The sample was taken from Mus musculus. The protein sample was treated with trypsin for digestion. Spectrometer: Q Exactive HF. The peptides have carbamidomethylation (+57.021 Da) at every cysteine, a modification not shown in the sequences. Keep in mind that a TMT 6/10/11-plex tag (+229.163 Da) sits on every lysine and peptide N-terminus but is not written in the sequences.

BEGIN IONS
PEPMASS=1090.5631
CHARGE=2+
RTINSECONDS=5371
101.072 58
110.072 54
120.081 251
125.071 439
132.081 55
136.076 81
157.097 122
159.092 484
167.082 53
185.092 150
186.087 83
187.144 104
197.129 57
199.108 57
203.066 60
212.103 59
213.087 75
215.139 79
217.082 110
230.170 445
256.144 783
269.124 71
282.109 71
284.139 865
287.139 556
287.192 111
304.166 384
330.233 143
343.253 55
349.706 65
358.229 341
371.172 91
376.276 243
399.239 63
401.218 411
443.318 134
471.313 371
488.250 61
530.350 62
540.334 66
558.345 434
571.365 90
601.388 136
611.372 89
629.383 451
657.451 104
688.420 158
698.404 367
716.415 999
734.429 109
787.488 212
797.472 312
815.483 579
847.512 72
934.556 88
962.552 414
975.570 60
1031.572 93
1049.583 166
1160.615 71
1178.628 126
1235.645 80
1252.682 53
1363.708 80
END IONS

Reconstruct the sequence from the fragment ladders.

A neutral mass of 2179.112 Da follows from the precursor at m/z 1090.5631 with charge 2+.

For the y series, read from the C-terminus and start from water plus a proton (19.018):
y2 304.166: +285.148 = a gap consistent with E + R, or V + W
y3 401.218: +97.052 = P
y4 488.250: +87.032 = S
From: last y ion; to: whole peptide (MH+); difference: 1691.87 = residues left unassigned

The b series is read from the N-terminus and starts from a proton (1.007):
b1 287.192: +286.185 = G with the terminal +229.16
b2 358.229: +71.037 = A
b3 471.313: +113.084 = L/I
b4 558.345: +87.032 = S
b5 629.383: +71.038 = A
b6 716.415: +87.032 = S
b7 815.483: +99.068 = V
b8 962.552: +147.069 = F
b9 1049.583: +87.031 = S
b10 1178.628: +129.045 = E
b11 1235.645: +57.017 = G
b12 1363.708: +128.063 = Q

The complement of y 488.250 lies 329.17 from b 1363.708: residues left unassigned

Putting the steps together: GALSASVFSEGQ[329.17 Da]SP[285.148 Da]. This is not a full sequence. Leu and Ile weigh the same, so both are written L.

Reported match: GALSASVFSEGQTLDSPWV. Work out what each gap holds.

Gap 329.17 -> TLD (329.159)
Gap 285.148 -> WV (285.148)
Peptide mass: 2179.100 Da (calculated).

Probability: 99%
What each peak is:
  101.072 imm(Q)
  120.081 imm(F)
  157.097 int. SP-CO
  159.092 imm(W)
  167.082 int. SP-H2O
  185.092 int. SP
  186.087 int. GQ
  187.144 int. TL-CO
  197.129 int. TL-H2O
  203.066 int. DS
  215.139 int. TL
  217.082 int. SE
  230.170 intact tag
  256.144 int. PW-CO
  284.139 int. PW
  287.192 b1
  304.166 y2
  330.233 a2
  358.229 b2
  371.172 int. SPW
  401.218 y3
  443.318 a3
  471.313 b3
  488.250 y4
  530.350 a4
  540.334 b4-H2O
  558.345 b4
  601.388 a5
  611.372 b5-H2O
  629.383 b5
  688.420 a6
  698.404 b6-H2O
  716.415 b6
  787.488 a7
  797.472 b7-H2O
  815.483 b7
  934.556 a8
  962.552 b8
  1031.572 b9-H2O
  1049.583 b9
  1160.615 b10-H2O
  1178.628 b10
  1235.645 b11
  1363.708 b12
Probable second peptide in the scan: IVEYLQSYDEITAMTGDGVNDAPALK (3+), giving y1 376.276, b3 571.365, y4 657.451, b4 734.429, b5 847.512, b6 975.570